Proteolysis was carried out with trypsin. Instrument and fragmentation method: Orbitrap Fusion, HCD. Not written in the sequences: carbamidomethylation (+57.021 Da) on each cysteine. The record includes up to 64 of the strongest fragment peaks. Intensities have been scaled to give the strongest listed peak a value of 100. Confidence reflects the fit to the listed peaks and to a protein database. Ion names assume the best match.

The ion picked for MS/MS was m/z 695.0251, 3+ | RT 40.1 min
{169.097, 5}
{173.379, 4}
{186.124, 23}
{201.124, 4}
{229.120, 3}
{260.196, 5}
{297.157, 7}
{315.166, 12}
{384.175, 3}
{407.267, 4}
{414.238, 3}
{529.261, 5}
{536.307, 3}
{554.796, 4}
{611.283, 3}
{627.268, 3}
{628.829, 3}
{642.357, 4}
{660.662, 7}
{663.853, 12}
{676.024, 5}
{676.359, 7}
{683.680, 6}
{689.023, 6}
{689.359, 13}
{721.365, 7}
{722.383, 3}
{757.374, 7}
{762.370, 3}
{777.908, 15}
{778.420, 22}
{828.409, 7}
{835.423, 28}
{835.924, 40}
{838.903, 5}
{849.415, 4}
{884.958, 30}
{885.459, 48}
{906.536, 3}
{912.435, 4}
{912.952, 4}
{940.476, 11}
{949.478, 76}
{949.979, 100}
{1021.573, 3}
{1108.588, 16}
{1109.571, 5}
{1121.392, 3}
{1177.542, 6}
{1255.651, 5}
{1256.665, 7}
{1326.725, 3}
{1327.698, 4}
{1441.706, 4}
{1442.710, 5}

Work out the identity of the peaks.
b2-NH3 169.097; b2 186.124; internal Q(deam)V-CO 201.124; internal Q(deam)V 229.120; y2 260.196; b3-H2O 297.157; b3 315.166; y3 407.267; b4 414.238; b5 529.261; y4 536.307; y9^2+ 554.796; b6 642.357; y11^2+ 663.853; precursor-H2O^3+ 689.023; precursor-NH3^3+ 689.359; y12^2+ 721.365; b7 757.374; y13^2+ 777.908; y6 778.420; b8 828.409; y14^2+ 835.423; y14^2+ 13C 835.924; b15^2+ 838.903; y15^2+ 884.958; y15^2+ 13C 885.459; y7 906.536; b16^2+ 912.435; y16-H2O^2+ 940.476; y16^2+ 949.478; y16^2+ 13C 949.979; y8 1021.573; y9 1108.588; b11 1177.542; y10 1255.651; y10 13C 1256.665; y12 1441.706; y12 13C 1442.710

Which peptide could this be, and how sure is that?
GKQ(deam)VDLDAFSN(deam)KIEEFLK
Confidence in the match: 99%